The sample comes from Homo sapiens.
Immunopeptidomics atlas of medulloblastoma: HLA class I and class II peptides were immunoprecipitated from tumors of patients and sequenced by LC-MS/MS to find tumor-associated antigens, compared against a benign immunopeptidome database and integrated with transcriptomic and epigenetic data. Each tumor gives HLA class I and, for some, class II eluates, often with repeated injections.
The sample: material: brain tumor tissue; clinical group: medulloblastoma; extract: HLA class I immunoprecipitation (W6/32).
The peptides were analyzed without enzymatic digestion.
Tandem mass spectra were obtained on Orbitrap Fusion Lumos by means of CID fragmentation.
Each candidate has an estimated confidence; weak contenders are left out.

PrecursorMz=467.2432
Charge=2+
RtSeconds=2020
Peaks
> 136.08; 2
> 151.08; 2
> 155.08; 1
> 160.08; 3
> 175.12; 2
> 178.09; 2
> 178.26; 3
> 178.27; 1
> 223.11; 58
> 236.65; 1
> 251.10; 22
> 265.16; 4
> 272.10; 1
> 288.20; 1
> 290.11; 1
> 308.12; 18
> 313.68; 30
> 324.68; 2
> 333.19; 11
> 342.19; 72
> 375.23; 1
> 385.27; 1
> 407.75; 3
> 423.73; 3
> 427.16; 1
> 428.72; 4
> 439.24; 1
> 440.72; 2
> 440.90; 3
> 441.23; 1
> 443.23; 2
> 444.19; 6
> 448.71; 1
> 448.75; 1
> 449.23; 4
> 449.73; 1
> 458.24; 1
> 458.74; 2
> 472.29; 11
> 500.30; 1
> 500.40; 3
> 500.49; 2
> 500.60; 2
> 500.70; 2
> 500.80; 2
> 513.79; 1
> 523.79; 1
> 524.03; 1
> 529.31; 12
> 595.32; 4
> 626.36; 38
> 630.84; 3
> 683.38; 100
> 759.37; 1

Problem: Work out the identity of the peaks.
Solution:
m/z 175.12: y1
m/z 288.20: y2
m/z 375.23: y3
m/z 472.29: y4
m/z 236.65: y4++
m/z 529.31: y5
m/z 265.16: y5++
m/z 626.36: y6
m/z 313.68: y6++
m/z 683.38: y7
m/z 342.19: y7++
m/z 423.73: y8++
m/z 251.10: b2
m/z 308.12: b3
m/z 759.37: b8
m/z 333.19: y7-H2O++
m/z 290.11: b3-H2O
m/z 444.19: b5-H2O
m/z 223.11: a2
m/z 458.24: prec-H2O++
m/z 155.08: internal GP
m/z 136.08: imm(Y)

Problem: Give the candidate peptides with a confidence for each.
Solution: SYGPGPSLR 99%

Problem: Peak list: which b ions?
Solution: b2, b3 and b8.